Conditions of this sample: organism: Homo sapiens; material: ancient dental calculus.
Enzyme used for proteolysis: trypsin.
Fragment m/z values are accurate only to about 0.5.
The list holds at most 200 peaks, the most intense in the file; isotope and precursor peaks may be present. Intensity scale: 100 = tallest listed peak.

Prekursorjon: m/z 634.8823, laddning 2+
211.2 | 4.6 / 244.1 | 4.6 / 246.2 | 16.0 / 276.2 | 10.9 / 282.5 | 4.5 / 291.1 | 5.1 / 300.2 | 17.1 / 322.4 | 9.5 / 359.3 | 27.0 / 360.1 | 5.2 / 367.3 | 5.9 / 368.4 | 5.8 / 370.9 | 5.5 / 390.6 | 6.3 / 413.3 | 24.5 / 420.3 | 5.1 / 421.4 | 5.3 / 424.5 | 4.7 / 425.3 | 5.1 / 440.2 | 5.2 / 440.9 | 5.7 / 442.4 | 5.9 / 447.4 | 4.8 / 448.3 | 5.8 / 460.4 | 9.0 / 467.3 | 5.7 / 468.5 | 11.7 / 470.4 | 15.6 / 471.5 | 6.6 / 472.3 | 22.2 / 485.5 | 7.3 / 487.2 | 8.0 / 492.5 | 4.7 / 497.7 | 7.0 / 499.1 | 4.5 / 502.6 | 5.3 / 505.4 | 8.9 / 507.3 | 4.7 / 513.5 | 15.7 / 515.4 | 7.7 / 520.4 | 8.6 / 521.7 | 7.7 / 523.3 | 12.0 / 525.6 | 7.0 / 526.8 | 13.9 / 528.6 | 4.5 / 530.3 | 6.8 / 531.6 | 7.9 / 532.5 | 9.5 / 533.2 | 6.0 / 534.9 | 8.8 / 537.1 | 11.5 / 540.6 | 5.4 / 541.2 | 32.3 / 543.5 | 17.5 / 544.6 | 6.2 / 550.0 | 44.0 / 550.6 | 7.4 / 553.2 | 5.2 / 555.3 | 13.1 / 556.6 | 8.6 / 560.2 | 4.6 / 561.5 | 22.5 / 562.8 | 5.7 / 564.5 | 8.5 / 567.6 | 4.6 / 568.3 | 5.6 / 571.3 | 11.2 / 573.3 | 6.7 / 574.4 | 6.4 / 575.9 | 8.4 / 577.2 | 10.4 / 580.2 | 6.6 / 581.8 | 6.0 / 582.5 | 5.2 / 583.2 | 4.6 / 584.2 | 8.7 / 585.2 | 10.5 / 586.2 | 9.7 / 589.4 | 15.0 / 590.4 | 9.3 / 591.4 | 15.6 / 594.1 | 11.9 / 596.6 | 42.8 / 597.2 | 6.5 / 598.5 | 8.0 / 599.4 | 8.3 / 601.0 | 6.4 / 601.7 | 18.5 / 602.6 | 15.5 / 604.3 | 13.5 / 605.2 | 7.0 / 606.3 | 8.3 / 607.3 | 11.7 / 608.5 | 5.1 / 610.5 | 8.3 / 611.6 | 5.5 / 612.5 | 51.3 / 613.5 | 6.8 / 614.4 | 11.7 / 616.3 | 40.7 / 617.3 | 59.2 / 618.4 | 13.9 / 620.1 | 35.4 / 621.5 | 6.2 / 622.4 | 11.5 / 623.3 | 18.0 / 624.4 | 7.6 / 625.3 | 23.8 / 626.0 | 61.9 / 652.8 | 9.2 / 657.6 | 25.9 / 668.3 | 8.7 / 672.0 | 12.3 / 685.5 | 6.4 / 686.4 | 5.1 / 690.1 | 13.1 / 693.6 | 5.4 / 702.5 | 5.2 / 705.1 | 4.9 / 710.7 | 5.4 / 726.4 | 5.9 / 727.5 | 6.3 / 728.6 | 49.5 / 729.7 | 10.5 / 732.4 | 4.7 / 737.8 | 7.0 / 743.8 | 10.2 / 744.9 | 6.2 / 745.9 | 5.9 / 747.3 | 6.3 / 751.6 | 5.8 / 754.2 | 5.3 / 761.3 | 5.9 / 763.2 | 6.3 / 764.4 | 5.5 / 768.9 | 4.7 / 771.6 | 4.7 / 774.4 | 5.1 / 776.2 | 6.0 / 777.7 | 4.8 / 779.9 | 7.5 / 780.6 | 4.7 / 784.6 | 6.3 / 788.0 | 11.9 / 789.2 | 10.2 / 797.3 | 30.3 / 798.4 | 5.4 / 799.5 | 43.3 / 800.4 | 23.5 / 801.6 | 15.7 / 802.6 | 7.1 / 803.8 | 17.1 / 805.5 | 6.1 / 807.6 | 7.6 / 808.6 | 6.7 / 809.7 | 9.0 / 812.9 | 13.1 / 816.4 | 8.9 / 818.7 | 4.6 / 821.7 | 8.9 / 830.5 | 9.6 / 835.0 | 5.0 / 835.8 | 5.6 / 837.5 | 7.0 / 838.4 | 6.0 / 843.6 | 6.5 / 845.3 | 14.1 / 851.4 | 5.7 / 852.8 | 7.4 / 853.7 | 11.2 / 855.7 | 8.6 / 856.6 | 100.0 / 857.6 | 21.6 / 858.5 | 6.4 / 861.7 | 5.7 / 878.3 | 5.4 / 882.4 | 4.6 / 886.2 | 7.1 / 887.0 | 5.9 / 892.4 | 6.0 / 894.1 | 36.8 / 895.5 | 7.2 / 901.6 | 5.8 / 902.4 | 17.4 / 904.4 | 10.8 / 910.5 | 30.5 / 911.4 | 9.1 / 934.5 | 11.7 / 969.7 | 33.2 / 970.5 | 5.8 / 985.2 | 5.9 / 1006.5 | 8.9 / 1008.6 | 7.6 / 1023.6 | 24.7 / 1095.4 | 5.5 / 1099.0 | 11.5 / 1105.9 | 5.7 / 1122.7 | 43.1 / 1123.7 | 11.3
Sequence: GIELGAANAILVK - 0.99
Modifications: none
Formula: C57H101N15O17
Calculated monoisotopic mass: 1267.7500 Da
Precursor mass error: +0.0 ppm
Explained intensity: 36%
Backbone bonds with an ion: 11 of 12
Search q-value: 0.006
Observed mass: 1267.750 Da
Order not shown by the fragments: G1-I2
Ions assigned: y9+ (856.6), precursor-H2O++ (626.0), b7+ (612.5), y7+ (728.6), y11++ (550.0), y8+ (799.5), b12+ (1122.7), y10+ (969.7), b6+ (541.2), b10+ (910.5), b9+ (797.3), y3+ (359.3), y6+ (657.6), b11+ (1023.6), b4+ (413.3), y8+ isotope (800.4), y4+ (472.3), y9+ isotope (857.6), y5+ (543.5), b3+ (300.2), y2+ (246.2), b5+ (470.4), b6-H2O+ (523.3), b12+ isotope (1123.7), y7+ isotope (729.7), b10+ isotope (911.4), b11-NH3+ (1006.5), b7+ isotope (613.5), b5+ isotope (471.5), y5+ isotope (544.6), b8+ (726.4), y10+ isotope (970.5), b9+ isotope (798.4), y3+ isotope (360.1)